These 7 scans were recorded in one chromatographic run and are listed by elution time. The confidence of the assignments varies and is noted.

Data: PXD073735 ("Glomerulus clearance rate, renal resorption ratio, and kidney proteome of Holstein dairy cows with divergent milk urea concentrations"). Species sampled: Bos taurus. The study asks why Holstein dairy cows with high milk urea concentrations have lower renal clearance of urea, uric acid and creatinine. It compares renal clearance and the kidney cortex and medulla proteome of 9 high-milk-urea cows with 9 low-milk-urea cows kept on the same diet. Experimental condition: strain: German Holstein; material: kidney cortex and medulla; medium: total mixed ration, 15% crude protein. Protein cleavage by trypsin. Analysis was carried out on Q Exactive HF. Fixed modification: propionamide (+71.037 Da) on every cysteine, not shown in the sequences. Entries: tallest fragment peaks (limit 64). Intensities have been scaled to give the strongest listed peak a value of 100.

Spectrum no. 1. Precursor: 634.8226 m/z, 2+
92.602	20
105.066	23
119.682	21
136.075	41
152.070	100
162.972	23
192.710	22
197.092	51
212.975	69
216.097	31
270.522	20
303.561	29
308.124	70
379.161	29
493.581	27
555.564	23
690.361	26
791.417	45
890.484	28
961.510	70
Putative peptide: no peptide assigned

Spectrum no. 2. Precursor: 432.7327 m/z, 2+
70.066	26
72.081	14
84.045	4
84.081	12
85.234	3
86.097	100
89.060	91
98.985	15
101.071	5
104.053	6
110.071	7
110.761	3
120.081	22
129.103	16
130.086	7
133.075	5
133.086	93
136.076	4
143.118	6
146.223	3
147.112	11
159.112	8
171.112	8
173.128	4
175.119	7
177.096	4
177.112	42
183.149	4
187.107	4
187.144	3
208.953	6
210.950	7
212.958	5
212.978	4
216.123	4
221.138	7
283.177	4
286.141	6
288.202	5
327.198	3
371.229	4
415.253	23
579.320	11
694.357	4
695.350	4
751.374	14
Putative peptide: LGDFGLSR
Posterior probability: 0.50
Alternatives: anything else 0.50
Peaks accounted for: 86.097: immonium L/I; 120.081: immonium F; 751.374: y7+; 579.320: y5+; 171.112: b2+; 175.119: y1+; 286.141: b3+; 143.118: a2+; 694.357: y6+

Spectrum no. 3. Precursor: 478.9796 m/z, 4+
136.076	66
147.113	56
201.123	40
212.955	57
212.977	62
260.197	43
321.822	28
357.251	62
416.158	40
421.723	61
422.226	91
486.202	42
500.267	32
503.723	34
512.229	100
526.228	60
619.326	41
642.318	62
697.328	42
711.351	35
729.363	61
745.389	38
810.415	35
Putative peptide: no reliable match

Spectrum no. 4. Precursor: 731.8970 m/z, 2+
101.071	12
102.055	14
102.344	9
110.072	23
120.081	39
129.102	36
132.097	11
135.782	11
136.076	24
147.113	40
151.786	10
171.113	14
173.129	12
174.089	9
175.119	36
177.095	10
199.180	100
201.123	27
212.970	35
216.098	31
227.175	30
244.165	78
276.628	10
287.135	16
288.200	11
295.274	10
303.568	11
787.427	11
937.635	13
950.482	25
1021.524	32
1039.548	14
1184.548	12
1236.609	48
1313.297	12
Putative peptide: LISQAYEVLSDPK
Posterior probability: 0.80
Alternatives: anything else 0.20
Peaks accounted for: 199.180: a2+; 244.165: y2+; 1236.609: y11+; 147.113: y1+; 129.102: y1-H2O+; 1021.524: y9+; 216.098: int. SQ; 227.175: b2+; 201.123: int. IS; 950.482: y8+; 136.076: immonium Y; 287.135: int. SQA; 102.055: immonium E; 173.129: int. IS-CO; 101.071: immonium Q; 787.427: y7+

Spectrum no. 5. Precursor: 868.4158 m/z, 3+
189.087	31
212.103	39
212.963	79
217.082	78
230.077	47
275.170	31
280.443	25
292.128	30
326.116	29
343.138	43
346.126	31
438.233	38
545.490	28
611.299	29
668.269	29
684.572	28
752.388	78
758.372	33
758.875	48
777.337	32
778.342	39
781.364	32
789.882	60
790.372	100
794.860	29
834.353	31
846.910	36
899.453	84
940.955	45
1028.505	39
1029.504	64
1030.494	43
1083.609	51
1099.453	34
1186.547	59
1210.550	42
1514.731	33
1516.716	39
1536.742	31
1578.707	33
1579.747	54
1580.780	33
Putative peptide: none found

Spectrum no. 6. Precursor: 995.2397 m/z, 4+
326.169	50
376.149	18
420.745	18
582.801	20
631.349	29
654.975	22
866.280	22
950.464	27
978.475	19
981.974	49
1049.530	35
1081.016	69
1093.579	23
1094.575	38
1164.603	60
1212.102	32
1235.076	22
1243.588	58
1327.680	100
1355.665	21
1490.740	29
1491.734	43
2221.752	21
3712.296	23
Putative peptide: unknown

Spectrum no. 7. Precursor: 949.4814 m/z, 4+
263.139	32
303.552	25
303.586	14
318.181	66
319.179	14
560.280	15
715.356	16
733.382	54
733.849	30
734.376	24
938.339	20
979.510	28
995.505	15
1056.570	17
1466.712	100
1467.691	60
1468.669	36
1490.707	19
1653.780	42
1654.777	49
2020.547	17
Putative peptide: no confident match